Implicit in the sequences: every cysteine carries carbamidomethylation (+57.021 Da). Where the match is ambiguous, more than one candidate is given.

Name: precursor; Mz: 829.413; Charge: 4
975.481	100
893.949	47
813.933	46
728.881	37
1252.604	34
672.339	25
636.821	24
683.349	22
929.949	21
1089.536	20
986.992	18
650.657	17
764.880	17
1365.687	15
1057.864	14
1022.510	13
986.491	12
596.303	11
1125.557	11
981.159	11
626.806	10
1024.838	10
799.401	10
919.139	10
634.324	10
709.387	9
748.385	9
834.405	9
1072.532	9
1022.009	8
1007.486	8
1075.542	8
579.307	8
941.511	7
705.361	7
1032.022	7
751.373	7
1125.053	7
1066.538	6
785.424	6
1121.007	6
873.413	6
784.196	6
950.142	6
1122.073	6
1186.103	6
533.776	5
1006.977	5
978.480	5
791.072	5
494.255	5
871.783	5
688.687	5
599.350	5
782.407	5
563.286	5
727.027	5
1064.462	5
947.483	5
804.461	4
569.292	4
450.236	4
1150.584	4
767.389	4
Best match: no confident match

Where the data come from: Sample source (organism): Salmonella enterica subsp. enterica serovar Typhimurium str. LT2. Chemical probes were used to study the native assembly state of a bacterial microcompartment from Salmonella typhimurium LT2. Purified microcompartments were cross-linked with DSSO and analysed by cross-linking mass spectrometry to map protein-protein interactions among shell and cargo proteins. The runs are search results of one cross-linked sample acquired with different fragmentation strategies. Experimental condition: strain: LT2; treatment: DSSO cross-linker. Enzyme used for proteolysis: trypsin. Note that the data were acquired on Orbitrap Fusion Lumos with CID fragmentation.